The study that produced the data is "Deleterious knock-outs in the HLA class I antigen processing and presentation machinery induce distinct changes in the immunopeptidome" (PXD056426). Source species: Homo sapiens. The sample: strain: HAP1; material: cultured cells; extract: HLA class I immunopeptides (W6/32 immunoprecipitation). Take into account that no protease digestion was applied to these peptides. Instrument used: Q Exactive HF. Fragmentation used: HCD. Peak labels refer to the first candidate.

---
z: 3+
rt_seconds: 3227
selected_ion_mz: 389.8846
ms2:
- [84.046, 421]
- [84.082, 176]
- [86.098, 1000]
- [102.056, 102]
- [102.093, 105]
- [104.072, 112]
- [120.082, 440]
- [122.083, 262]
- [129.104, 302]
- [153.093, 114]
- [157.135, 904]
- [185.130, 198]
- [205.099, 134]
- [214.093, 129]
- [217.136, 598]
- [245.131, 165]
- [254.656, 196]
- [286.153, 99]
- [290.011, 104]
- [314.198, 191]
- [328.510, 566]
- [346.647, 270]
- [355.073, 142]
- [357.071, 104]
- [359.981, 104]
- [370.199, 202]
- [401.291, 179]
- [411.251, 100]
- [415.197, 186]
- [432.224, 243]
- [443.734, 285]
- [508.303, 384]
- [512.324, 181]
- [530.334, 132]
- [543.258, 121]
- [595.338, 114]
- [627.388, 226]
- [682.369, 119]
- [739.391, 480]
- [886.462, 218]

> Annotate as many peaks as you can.
411.25 (y3 +HRV); 508.30 (y4 +P); 254.66 (y4(2+)); 595.34 (y5 +S); 682.37 (y6 +S); 739.39 (y7 +G); 370.20 (y7(2+)); 886.46 (y8 +F); 443.73 (y8(2+)); 328.51 (y9(3+) +P); 185.13 (b2 +AL); 157.14 (a2); 205.10 (int(FG)); 217.14 (int(PF-CO)); 245.13 (int(PF)); 86.10 (L/I immonium); 120.08 (F immonium)

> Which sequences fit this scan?
ALPFGSSPHRV
ID confidence: 99%